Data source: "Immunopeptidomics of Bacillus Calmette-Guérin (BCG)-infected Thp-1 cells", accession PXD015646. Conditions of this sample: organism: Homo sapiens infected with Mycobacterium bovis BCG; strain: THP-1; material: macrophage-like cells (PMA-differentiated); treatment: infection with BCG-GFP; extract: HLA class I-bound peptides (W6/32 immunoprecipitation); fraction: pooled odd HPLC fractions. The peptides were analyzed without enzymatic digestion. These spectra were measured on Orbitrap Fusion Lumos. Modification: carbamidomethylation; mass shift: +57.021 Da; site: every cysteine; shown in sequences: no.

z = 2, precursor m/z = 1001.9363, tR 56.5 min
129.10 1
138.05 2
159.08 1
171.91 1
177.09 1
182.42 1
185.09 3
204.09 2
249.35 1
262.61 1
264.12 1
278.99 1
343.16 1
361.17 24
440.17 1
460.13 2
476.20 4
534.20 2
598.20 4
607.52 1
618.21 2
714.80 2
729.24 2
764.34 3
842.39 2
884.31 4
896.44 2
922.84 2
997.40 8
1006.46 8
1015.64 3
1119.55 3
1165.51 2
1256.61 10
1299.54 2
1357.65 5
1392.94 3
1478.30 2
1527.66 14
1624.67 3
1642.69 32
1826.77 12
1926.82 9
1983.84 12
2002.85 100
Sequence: GGDDDWTHLSSKEVDPSTG [99%]
Theoretical neutral mass: 2001.8552 Da | Matched intensity: 81% | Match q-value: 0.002 | Observed mass: 2001.858 Da | Order taken from the database: G1-D5, S10-K12, T18-G19
Explained peaks:
2002.85	parent
1642.69	b15
361.17	y4
1527.66	b14
1826.77	b17
1256.61	y12
997.40	b9
1006.46	y10
1357.65	y13
884.31	b8
476.20	y5
185.09	int(PS)
1119.55	y11
764.34	b14^2
1624.67	b15-H2O
729.24	b7-H2O
1299.54	b12
714.80	b13^2
460.13	b5
264.12	y3
343.16	y4-H2O
159.08	y2-H2O
177.09	y2